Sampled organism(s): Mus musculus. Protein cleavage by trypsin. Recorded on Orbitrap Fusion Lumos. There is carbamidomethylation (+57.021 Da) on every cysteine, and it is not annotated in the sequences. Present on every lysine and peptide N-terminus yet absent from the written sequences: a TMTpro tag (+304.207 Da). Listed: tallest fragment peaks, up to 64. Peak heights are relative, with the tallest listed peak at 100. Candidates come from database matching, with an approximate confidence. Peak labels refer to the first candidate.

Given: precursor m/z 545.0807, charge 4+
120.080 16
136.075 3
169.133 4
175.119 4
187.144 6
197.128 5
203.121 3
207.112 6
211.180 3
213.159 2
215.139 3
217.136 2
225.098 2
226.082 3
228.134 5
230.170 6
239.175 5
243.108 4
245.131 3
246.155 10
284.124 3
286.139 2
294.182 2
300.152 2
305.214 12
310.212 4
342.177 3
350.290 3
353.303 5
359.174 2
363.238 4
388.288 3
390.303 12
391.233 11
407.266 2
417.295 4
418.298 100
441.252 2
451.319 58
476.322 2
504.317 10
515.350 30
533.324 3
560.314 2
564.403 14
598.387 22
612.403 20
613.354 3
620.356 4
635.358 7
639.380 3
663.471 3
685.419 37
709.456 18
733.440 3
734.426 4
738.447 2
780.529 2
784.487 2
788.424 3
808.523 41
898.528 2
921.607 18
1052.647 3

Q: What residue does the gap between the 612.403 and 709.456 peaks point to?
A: Gap 97.053: proline (P), residue mass 97.053.

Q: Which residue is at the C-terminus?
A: K (lysine).

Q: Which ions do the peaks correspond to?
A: y1 +K 451.319, y2 +F 598.387, y3 +S 685.419, y4 +V 784.487, y5 +N 898.528, b1 +I 418.298, b2 +P 515.350, b3 +P 612.403, b4 +P 709.456, b5 +V 808.523, b6 +I 921.607, b7 +M 1052.647, y5-NH3++ 441.252, a1 390.303, a5 780.529, internal PV-CO 169.133, internal PV 197.128, internal VI 213.159, internal IM-CO 217.136, internal VQ 228.134, internal QN 243.108, internal IM 245.131, internal PPV 294.182, internal PVI 310.212, internal VQN 342.177, internal MVQ 359.174, internal PPPV 391.233, internal PPVI 407.266, internal PPPVI 504.317, internal PPPVIM 635.358, Imm-F 120.080, cleaved tag 305.214

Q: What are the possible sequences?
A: IPPPVIMVQNVSFK (99%)

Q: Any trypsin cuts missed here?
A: Count: 0.